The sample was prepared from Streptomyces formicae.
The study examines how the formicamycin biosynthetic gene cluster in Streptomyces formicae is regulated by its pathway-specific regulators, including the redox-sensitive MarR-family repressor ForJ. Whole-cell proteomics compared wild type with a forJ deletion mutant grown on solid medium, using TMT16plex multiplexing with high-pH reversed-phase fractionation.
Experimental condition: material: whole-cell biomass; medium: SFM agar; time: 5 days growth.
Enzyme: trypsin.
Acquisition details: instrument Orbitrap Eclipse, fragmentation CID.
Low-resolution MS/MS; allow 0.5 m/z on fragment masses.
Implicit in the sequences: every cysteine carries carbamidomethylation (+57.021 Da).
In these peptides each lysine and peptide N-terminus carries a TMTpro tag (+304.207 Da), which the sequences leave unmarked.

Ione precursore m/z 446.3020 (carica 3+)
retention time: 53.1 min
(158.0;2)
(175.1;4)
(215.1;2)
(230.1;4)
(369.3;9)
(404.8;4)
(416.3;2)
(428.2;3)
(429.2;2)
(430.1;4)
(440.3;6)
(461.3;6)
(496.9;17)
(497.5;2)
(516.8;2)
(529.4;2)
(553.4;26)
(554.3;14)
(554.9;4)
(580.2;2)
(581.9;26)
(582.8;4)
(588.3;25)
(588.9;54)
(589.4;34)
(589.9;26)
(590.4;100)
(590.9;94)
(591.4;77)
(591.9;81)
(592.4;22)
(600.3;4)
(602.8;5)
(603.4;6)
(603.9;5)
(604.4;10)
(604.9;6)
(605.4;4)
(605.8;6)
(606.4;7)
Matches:
1. KALALGR, probability 0.90
Modifications: only the fixed ones; Precursor error: -0.4 ppm; Explained intensity: 13%; Bond coverage: 6 of 6; Observed mass: 1335.884 Da; Order taken from the database: none
Ions assigned:
y1	175.1
y4	416.3
y5	529.4
y6	600.3
b1 2+	369.3
b4 2+	496.9
b5 2+	553.4
b6 2+	581.9
y1-NH3	158.0